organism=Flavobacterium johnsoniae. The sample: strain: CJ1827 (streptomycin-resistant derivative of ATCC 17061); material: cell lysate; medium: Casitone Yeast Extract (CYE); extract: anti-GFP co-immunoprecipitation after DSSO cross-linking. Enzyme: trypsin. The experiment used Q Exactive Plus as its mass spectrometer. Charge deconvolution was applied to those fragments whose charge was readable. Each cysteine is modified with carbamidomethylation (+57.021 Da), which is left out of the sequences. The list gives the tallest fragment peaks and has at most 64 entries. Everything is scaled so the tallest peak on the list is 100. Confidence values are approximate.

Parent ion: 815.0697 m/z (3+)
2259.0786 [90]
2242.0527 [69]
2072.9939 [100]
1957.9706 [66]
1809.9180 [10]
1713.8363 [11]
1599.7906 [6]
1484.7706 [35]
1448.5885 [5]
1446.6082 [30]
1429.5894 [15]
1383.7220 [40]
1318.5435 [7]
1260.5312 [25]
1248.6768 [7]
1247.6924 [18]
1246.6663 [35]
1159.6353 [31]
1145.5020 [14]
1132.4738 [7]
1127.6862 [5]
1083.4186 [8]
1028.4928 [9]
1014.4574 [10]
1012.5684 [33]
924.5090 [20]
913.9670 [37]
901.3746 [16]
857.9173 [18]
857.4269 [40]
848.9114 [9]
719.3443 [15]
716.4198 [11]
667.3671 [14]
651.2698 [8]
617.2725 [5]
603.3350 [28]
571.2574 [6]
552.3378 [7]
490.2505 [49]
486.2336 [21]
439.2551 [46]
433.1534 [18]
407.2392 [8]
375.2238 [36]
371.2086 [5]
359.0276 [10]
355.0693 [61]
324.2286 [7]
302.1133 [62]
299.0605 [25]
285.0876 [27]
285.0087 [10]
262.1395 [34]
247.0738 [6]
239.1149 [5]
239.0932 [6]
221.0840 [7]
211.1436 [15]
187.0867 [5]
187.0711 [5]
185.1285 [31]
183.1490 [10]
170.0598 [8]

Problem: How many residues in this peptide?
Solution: Residue count: 21.

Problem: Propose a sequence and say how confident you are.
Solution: AIWDMINDTHSFAQPLLDIDK 99%

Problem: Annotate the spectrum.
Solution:
* 262.14 = y2
* 375.22 = y3
* 490.25 = y4
* 603.34 = y5
* 716.42 = y6
* 407.24 = y7++
* 1012.57 = y9
* 1159.64 = y10
* 1246.67 = y11
* 1383.72 = y12
* 1484.77 = y13
* 1599.79 = y14
* 1713.84 = y15
* 857.43 = y15++
* 913.97 = y16++
* 1957.97 = y17
* 2072.99 = y18
* 2259.08 = y19
* 185.13 = b2
* 371.21 = b3
* 486.23 = b4
* 617.27 = b5
* 924.51 = y8-NH3
* 848.91 = y15-NH3++
* 1809.92 = y16-NH3
* 1028.49 = y18-NH3++
* 2242.05 = y19-NH3
* 183.15 = internal PL-CO
* 211.14 = internal PL
* 239.11 = internal TH
* 247.07 = internal DM
* 302.11 = internal WD
* 324.23 = internal PLL
* 433.15 = internal WDM
* 439.26 = internal PLLD
* 552.34 = internal PLLDI
* 667.37 = internal PLLDID

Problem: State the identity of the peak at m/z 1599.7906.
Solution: The signal at m/z 1599.7906 corresponds to y14, namely the last 14 residues (DTHSFAQPLLDIDK), charge 1+.

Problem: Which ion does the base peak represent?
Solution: The peak at m/z 2072.9939 comes from y18, that is, the last 18 residues (DMINDTHSFAQPLLDIDK), charge 1+.

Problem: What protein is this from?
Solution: S1/P1 Nuclease (SAMN05444388_110104, A0A1M5SRC4), residues 198 to 218.